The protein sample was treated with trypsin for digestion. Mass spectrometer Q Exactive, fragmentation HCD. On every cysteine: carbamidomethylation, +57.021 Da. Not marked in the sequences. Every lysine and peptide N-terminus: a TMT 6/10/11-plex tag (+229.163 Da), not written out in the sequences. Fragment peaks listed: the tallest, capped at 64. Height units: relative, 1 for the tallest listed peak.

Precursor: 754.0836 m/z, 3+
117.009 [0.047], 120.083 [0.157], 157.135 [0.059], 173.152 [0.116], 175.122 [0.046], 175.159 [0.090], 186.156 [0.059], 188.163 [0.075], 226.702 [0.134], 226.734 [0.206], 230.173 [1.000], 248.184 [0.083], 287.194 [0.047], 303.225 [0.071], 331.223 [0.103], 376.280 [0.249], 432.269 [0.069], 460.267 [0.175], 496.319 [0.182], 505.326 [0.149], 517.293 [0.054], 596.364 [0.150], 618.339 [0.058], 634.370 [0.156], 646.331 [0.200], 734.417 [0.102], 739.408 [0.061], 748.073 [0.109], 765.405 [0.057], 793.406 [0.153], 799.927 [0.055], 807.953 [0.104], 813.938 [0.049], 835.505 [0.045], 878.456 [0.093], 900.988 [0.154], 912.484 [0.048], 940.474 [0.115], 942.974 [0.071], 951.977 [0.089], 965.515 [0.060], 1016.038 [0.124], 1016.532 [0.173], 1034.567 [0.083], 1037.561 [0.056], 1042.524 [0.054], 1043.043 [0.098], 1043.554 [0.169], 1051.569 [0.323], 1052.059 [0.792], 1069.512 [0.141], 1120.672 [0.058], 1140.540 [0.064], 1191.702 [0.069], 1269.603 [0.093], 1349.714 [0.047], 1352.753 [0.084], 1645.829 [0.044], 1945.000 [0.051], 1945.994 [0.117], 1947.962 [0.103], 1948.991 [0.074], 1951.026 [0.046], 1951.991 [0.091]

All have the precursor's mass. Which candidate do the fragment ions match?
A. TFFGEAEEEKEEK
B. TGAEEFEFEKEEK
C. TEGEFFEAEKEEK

Which one? C, TEGEFFEAEKEEK. Matching the b and y ions to the spectrum gives 12 for A, 12 for B and 23 for C.

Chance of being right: 0.99
Marked peaks:
| m/z | ion |
|---|---|
| 120.083 | imm(F) |
| 230.173 | whole tag |
| 303.225 | a1 |
| 331.223 | b1 |
| 376.280 | y1 |
| 432.269 | a2 |
| 460.267 | b2 |
| 496.319 | y4++ |
| 505.326 | y2 |
| 517.293 | b3 |
| 596.364 | y6++ |
| 618.339 | a4 |
| 634.370 | y3 |
| 646.331 | b4 |
| 734.417 | y8++ |
| 748.073 | p-H2O+++ |
| 765.405 | a5 |
| 793.406 | b5 |
| 807.953 | y9++ |
| 813.938 | b10++ |
| 878.456 | b11++ |
| 900.988 | y11++ |
| 912.484 | a6 |
| 940.474 | b6 |
| 942.974 | b12++ |
| 965.515 | y12++ |
| 1069.512 | b7 |
| 1120.672 | y5 |
| 1140.540 | b8 |
| 1191.702 | y6 |
| 1269.603 | b9 |